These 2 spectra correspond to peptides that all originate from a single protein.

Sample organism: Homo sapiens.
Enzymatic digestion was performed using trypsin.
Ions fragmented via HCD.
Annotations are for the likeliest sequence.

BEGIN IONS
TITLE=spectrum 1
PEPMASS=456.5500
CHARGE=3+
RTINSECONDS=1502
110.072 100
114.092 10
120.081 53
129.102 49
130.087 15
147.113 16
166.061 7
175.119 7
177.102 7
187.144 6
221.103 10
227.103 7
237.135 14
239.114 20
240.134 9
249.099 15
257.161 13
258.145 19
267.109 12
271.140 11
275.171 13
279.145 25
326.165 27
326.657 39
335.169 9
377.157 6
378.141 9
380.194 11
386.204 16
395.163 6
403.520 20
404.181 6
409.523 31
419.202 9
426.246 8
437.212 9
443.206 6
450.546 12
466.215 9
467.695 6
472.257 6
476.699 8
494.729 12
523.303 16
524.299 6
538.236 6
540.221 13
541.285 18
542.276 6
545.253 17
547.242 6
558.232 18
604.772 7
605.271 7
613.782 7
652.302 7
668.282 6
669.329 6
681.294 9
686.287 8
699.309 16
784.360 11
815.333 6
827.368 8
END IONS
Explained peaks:
110.072 → imm H
114.092 → a1+
120.081 → imm F
129.102 → y1-H2O+
130.087 → y1-NH3+
147.113 → y1+
221.103 → HT-H2O internal
239.114 → HT internal
249.099 → HE-H2O internal
257.161 → y2-H2O+
258.145 → y2-NH3+
267.109 → HE internal
271.140 → y4++
275.171 → y2+
279.145 → b2+
326.165 → y5-H2O++
326.657 → y5-NH3++
335.169 → y5++
380.194 → b3+
386.204 → y3-H2O+
409.523 → y10+++
419.202 → b4-H2O+
437.212 → b4+
443.206 → HTGF internal
450.546 → precursor-H2O+++
466.215 → y7++
494.729 → y8++
538.236 → b9-H2O++
545.253 → y9++
547.242 → b9++
604.772 → y10-H2O++
605.271 → y10-NH3++
613.782 → y10++
652.302 → y5-NH3+
669.329 → y5+
681.294 → b6-H2O+
699.309 → b6+
784.360 → y6+
827.368 → b7+
Best candidate: (ac)-VHTGFDQHEQK
ID confidence: 99%

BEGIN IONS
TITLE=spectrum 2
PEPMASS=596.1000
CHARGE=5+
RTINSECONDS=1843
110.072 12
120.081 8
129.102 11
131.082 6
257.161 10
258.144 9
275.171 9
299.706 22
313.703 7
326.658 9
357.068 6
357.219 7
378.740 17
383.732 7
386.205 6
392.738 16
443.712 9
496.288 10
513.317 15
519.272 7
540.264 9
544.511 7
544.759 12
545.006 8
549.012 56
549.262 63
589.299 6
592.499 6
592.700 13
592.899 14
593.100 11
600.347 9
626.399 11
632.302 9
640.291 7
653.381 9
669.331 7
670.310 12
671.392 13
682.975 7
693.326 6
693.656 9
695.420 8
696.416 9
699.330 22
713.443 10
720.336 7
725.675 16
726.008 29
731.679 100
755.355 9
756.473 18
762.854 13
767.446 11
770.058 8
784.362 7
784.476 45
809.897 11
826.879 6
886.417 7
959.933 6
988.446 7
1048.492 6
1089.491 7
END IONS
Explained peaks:
110.072 → imm H
120.081 → imm F
129.102 → y1-H2O+
257.161 → b4++
258.144 → y2-NH3+
275.171 → y2+
313.703 → b5++
326.658 → y5-NH3++
357.219 → b6++
383.732 → b7-H2O++
386.205 → y3-H2O+
392.738 → b7++
496.288 → b4-NH3+
513.317 → b4+
540.264 → y13+++
592.499 → precursor-H2O^5
592.700 → precursor-NH3^5
592.899 → precursor-NH3^5 isotope
593.100 → precursor-NH3^5 2nd isotope
626.399 → b5+
632.302 → y15+++
669.331 → y5+
670.310 → y16+++
695.420 → b6-H2O+
699.330 → y17+++
731.679 → y18+++
755.355 → y19+++
756.473 → a7+
767.446 → b7-NH3+
770.058 → b20+++
784.362 → y6+
784.476 → b7+
809.897 → y13++
988.446 → y8+
1048.492 → y17++
1089.491 → y9+
Best candidate: KRVEISAPSNFEHRVHTGFDQHEQK
ID confidence: 99%

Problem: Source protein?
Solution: Serine/threonine-protein kinase PAK 4 (PAK4, O96013).

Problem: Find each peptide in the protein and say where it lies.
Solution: KRVEISAPSNFEHRVHTGFDQHEQK (7-31), VHTGFDQHEQK (21-31).

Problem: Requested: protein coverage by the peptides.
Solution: Together they cover 25 out of 591 residues (4%).